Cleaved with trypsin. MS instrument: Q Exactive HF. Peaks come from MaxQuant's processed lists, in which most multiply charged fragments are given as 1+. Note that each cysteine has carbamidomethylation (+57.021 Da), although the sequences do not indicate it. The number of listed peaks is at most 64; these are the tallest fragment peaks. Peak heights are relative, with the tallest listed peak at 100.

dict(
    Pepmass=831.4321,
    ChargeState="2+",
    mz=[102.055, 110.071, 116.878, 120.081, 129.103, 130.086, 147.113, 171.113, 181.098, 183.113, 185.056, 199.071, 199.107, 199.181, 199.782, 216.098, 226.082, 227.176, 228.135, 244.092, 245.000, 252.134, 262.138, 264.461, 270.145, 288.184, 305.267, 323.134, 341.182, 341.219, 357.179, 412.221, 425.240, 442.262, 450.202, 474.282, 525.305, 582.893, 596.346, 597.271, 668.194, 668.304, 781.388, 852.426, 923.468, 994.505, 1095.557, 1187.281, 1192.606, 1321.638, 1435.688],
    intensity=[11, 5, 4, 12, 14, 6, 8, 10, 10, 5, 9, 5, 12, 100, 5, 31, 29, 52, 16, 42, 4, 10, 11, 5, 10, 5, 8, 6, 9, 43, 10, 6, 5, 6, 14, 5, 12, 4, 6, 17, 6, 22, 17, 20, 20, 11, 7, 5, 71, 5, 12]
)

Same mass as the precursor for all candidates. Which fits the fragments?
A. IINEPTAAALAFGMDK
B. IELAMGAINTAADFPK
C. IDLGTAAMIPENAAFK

A. Ion types: b and y; matched: 15 for A, 1 for B and 1 for C.

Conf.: 99%
Annotation: 102.055 -> immonium E, 120.081 -> immonium F, 129.103 -> y1-18, 130.086 -> y1-17, 147.113 -> y1, 171.113 -> int PT-28, 181.098 -> int PT-18, 199.107 -> int PT, 199.181 -> a2, 216.098 -> int NE-28, 226.082 -> int NE-18, 227.176 -> b2, 228.135 -> int IN, 244.092 -> int NE, 252.134 -> int PTA-18, 262.138 -> y2, 270.145 -> int PTA, 341.182 -> int PTAA, 341.219 -> b3, 357.179 -> int INE, 412.221 -> int PTAAA, 450.202 -> y4, 525.305 -> int PTAAAL, 597.271 -> y5, 668.304 -> y6, 781.388 -> y7, 852.426 -> y8, 923.468 -> y9, 994.505 -> y10, 1095.557 -> y11, 1192.606 -> y12, 1321.638 -> y13, 1435.688 -> y14